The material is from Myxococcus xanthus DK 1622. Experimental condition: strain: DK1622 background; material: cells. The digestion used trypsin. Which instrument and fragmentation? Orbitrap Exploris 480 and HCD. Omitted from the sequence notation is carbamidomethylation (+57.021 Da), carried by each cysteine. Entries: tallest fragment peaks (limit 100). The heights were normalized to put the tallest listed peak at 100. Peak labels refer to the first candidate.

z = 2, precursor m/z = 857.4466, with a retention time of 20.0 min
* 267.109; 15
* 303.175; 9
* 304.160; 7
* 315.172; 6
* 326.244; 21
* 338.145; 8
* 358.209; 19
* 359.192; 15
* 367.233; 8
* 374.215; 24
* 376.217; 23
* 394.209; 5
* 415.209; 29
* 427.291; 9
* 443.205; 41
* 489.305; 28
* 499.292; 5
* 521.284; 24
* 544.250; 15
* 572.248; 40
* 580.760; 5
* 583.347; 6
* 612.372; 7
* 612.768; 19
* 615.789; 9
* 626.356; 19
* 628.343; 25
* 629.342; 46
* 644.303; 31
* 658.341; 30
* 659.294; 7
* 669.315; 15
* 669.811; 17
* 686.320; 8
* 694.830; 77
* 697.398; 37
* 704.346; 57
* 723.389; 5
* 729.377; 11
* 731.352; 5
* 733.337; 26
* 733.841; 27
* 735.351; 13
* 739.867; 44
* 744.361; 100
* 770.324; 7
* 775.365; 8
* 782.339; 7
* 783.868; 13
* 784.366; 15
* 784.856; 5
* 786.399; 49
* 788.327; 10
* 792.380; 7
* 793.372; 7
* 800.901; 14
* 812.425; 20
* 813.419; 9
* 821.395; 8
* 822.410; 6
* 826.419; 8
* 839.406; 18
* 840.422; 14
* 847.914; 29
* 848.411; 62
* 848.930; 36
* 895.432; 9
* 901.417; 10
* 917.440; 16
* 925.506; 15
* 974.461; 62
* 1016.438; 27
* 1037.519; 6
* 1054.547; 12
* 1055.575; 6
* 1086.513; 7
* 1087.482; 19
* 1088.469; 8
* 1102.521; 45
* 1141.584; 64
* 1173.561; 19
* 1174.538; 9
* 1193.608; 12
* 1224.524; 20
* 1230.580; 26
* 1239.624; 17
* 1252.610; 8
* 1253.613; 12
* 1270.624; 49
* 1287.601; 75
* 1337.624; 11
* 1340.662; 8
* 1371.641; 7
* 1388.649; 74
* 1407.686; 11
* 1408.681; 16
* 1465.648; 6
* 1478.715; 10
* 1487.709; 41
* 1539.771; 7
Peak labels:
mz,ion
303.175,y2+ +QR
374.215,y3+ +A
521.284,y4+ +F
658.341,y5+ +H
729.377,y6+ +A
786.399,y7+ +G
917.440,y8+ +M
974.461,y9+ +G
1102.521,y10+ +Q
1173.561,y11+ +A
1230.580,y12+ +G
615.789,y12++
1287.601,y13+ +G
644.303,y13++
1388.649,y14+ +T
694.830,y14++
1487.709,y15+ +V
744.361,y15++
800.901,y16++ +I
326.244,b3+ +IIV
427.291,b4+ +T
612.372,b7+ +GGA
1193.608,b13+
1539.771,b16+ +FAQ
686.320,y14-NH3++
735.351,y15-H2O++
848.930,p-NH3++
First choice: IIVTGGAQGMGAHFAQR [99%]
PTMs: none
Chemical formula: C74H120N24O21S
Calculated mass: 1712.8781 Da
Error: +0.3 ppm
Intensity explained: 41%
Protein match: Oxidoreductase, short chain dehydrogenase/reductase family (MXAN_0211, Q1DFT0)
Location: 8-24
Order not fixed by the main ion series: none